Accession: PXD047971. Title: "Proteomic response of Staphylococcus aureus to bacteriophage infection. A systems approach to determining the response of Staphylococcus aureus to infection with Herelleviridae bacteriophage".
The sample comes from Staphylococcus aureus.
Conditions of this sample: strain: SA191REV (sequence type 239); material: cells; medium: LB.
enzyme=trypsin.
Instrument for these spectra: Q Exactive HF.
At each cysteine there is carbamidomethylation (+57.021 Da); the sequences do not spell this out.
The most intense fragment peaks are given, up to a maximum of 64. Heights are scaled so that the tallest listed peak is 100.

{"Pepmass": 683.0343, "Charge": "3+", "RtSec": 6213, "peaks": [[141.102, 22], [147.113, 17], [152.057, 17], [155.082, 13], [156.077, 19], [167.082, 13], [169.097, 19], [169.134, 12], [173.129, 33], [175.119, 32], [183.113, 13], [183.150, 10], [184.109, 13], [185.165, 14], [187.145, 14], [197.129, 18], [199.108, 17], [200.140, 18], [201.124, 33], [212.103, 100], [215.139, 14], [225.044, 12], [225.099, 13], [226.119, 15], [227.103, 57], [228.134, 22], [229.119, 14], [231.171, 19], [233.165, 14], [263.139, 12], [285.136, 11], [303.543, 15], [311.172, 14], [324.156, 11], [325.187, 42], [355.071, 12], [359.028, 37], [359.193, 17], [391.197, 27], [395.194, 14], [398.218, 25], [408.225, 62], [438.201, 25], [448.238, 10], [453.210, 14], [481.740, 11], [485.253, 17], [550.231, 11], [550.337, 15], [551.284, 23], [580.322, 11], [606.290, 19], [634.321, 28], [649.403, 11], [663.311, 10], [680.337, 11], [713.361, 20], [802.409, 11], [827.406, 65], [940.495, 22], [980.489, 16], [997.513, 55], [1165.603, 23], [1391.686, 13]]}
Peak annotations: 231.171 y2 +VL | 398.218 b3 +FLH | 485.253 b4 +S | 713.361 b6 +LD | 827.406 b7 +N | 940.495 b8 +L | 997.513 b9 +G | 1165.603 b11 +PA | 1391.686 b13 +PE | 580.322 b5-H2O | 980.489 b9-NH3 | 233.165 a2 | 226.119 int GPA | 324.156 int PEP | 325.187 int PNL | 395.194 int PAPE | 438.201 int PEPN | 453.210 int HSLD | 551.284 int PEPNL | 606.290 int PAPEPN
Candidates, best first:
1) FLHSLDNLGPAPEPNLTVL | confident, 99%
PTMs: none
Formula: C94H147N23O28
Mass error: +1.2 ppm
Matched intensity: 34%
Protein: Formate acetyltransferase (pflB, Q99WZ7)
Taxon: Staphylococcus aureus
Cleavage: one end was not made by the enzyme